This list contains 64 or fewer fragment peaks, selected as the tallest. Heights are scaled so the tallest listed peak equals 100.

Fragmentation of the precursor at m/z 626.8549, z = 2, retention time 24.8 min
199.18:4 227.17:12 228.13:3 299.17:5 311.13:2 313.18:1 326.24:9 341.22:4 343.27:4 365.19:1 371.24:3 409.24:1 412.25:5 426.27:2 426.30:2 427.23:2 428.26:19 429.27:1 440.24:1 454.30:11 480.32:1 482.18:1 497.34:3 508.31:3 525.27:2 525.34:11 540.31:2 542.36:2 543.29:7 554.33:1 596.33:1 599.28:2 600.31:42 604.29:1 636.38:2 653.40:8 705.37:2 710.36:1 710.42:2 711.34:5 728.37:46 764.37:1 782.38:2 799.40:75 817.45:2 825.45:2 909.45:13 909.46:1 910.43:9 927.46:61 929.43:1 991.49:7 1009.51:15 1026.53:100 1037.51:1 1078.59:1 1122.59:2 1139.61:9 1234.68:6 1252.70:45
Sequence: LIVQAQGDGPVR, 99%
Modified residues: none; Explained intensity: 91%; Backbone bonds with an ion: 10 of 11; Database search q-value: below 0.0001; Source protein: 33 kDa chaperonin (hslO, B8GYL6); Taxon: Caulobacter vibrioides; Observed mass: 1251.695 Da; Residues the ladder does not order: P10-V11
Peaks accounted for:
199.18 4 a2
227.17 12 b2
228.13 3 n/a
299.17 5 int VQA
311.13 2 n/a
313.18 1 n/a
326.24 9 b3
341.22 4 int IVQ
343.27 4 n/a
365.19 1 n/a
371.24 3 y3
409.24 1 n/a
412.25 5 int IVQA
426.27 2 n/a
426.30 2 a4
427.23 2 int VQAQ
428.26 19 y4
429.27 1 n/a
440.24 1 n/a
454.30 11 b4
480.32 1 n/a
482.18 1 n/a
497.34 3 a5
508.31 3 b5-NH3
525.27 2 n/a
525.34 11 b5
540.31 2 n/a
542.36 2 n/a
543.29 7 y5
554.33 1 n/a
596.33 1 n/a
599.28 2 n/a
600.31 42 y6
604.29 1 n/a
636.38 2 n/a
653.40 8 b6
705.37 2 n/a
710.36 1 y7-H2O
710.42 2 b7
711.34 5 y7-NH3
728.37 46 y7
764.37 1 n/a
782.38 2 y8-NH3
799.40 75 y8
817.45 2 n/a
825.45 2 b8
909.45 13 y9-H2O
909.46 1 n/a
910.43 9 y9-NH3
927.46 61 y9
929.43 1 n/a
991.49 7 n/a
1009.51 15 y10-NH3
1026.53 100 y10
1037.51 1 n/a
1078.59 1 b11
1122.59 2 y11-NH3
1139.61 9 y11
1234.68 6 n/a
1252.70 45 precursor

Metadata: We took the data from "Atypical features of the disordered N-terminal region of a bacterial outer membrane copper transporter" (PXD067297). Sample source (organism): Caulobacter vibrioides NA1000. The proteins had been digested by trypsin. Instrument: timsTOF Pro.